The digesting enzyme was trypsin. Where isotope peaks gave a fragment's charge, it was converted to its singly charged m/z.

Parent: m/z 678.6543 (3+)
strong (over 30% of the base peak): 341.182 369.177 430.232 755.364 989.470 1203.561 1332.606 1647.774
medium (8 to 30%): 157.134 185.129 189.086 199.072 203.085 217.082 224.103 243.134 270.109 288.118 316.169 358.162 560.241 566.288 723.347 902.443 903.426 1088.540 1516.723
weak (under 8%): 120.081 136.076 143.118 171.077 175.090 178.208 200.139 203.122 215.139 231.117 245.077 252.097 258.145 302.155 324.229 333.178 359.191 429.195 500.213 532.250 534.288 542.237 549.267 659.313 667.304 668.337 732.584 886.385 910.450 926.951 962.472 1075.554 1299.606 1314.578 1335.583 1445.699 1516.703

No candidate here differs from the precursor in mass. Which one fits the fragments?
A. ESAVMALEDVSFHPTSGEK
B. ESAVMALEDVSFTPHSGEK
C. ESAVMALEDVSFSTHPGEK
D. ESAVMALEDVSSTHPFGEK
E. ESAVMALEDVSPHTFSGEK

C, namely ESAVMALEDVSFSTHPGEK.

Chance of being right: 99%
Labelled peaks: 989.47: y9, 430.23: y4, 1203.56: y11, 1332.61: y12, 369.18: b4-H2O, 755.36: y7, 1647.77: y15, 1516.72: y14, 1088.54: y10, 902.44: y8, 288.12: b3, 270.11: b3-H2O, 157.13: internal AL-CO, 199.07: b2-H2O, 358.16: internal LED, 723.35: y13(2+), 185.13: internal AL, 203.09: internal MA, 316.17: internal MAL, 217.08: b2, 243.13: internal LE, 189.09: a2, 175.09: internal MA-CO, 215.14: internal LE-CO, 258.15: y2-H2O, 245.08: internal ED, 333.18: y3, 668.34: y6, 1445.70: y13, 302.16: internal AVM, 203.12: internal VM-CO, 1314.58: y12-H2O, 120.08: F immonium, 500.21: b5-H2O, 231.12: internal VM, 549.27: y5-H2O